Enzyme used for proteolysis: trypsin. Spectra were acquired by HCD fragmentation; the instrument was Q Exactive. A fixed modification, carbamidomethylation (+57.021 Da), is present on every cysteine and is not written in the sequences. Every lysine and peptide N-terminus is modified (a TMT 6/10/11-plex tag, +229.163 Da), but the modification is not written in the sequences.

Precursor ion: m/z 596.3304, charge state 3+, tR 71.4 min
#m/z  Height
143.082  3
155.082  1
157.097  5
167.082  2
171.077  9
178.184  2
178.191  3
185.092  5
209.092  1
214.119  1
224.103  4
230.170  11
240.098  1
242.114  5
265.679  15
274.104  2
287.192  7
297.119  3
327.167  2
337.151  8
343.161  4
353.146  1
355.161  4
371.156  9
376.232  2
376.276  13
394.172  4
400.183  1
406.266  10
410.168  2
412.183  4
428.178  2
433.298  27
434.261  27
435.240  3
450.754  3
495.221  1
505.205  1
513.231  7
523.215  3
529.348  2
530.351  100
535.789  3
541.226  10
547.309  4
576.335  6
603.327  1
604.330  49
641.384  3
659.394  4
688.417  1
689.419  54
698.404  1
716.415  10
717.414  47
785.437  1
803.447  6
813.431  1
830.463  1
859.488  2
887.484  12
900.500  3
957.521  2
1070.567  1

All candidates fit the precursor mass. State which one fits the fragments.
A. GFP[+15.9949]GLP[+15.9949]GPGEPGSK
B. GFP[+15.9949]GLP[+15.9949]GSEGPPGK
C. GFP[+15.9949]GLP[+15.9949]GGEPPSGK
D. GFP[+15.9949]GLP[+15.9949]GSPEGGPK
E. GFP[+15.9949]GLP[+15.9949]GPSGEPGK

E, which is GFP[+15.9949]GLP[+15.9949]GPSGEPGK. Matched b and y fragment ions: 14 for A, 16 for B, 14 for C, 16 for D and 19 for E.

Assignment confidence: strong
Fragment assignments:
- 376.28: y1
- 433.30: y2
- 530.35: y3
- 265.68: y3(2+)
- 659.39: y4
- 716.42: y5
- 803.45: y6
- 900.50: y7
- 450.75: y7(2+)
- 957.52: y8
- 1070.57: y9
- 535.79: y9(2+)
- 287.19: b1
- 434.26: b2
- 547.31: b3
- 604.33: b4
- 717.41: b5
- 830.46: b6
- 887.48: b7
- 641.38: y4-H2O
- 698.40: y5-H2O
- 785.44: y6-H2O
- 406.27: a2
- 576.34: a4
- 689.42: a5
- 859.49: a7
- 143.08: internal-P[+15.9949]G-CO
- 155.08: internal-GP
- 157.10: internal-PS-CO
- 167.08: internal-PS-H2O
- 171.08: internal-P[+15.9949]G
- 185.09: internal-PS
- 224.10: internal-GPS-H2O
- 242.11: internal-GPS
- 274.10: internal-SGE
- 355.16: internal-P[+15.9949]GPS
- 371.16: internal-PSGE
- 412.18: internal-P[+15.9949]GPSG
- 541.23: internal-P[+15.9949]GPSGE
- 230.17: cleaved tag